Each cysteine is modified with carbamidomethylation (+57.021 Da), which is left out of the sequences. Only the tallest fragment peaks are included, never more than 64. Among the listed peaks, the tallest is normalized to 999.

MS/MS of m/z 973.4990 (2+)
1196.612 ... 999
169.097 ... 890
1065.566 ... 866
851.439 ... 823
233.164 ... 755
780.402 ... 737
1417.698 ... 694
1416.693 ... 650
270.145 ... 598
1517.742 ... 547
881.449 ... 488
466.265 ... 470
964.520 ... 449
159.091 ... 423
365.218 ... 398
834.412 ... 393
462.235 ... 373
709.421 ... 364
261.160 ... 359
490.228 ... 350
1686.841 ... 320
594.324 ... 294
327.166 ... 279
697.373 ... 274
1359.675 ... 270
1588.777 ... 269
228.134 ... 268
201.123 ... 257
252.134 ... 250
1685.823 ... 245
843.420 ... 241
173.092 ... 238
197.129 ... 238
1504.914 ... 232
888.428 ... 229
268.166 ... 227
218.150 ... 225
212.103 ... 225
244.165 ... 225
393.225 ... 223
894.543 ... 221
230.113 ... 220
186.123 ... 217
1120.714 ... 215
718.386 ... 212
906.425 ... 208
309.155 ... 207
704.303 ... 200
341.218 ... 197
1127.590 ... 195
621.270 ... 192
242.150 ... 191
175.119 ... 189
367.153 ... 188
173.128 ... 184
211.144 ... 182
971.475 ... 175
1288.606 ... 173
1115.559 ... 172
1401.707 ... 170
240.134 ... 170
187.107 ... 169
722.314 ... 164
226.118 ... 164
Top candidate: LFPATGYMTLAWQTFAK
ID confidence: 0.99
Runners-up: none
Modified residues: none; Elemental formula: C94H136N20O23S; Calculated mass: 1944.9808 Da; Intensity explained: 64%; Measured neutral mass: 1944.983 Da; Peptide ends: one end was not made by the enzyme
Annotation: 218.150 is y2; 365.218 is y3; 466.265 is y4; 594.324 is y5; 780.402 is y6; 851.439 is y7; 964.520 is y8; 1065.566 is y9; 1196.612 is y10; 1359.675 is y11; 1416.693 is y12; 1517.742 is y13; 1588.777 is y14; 1685.823 is y15; 843.420 is y15^2+; 261.160 is b2; 201.123 is y2-NH3; 834.412 is y7-NH3; 233.164 is a2; 169.097 is internal-PA; 173.092 is internal-AT; 212.103 is internal-QT-H2O; 230.113 is internal-QT; 252.134 is internal-PAT-H2O; 270.145 is internal-PAT; 327.166 is internal-PATG; 490.228 is internal-PATGY; 621.270 is internal-PATGYM; 159.091 is immonium W; 1417.698 is y12 isotope

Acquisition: Origin (species): Drosophila melanogaster. Ovaries lysed in SDS, acetone precipitated, urea denatured, reduced, alkylated, trypsin digested; biotinylated peptides enriched on streptavidin beads and eluted with acetonitrile/TFA; label-free LC-MS/MS on Orbitrap Eclipse. Sample details: material: ovary; genotype: transgenic Zucchini-TurboID; treatment: bait: Zucchini-TurboID; extract: streptavidin-enriched biotinylated peptides. Proteolysis was carried out with trypsin. The spectra come from Orbitrap Eclipse, and fragmentation was by HCD.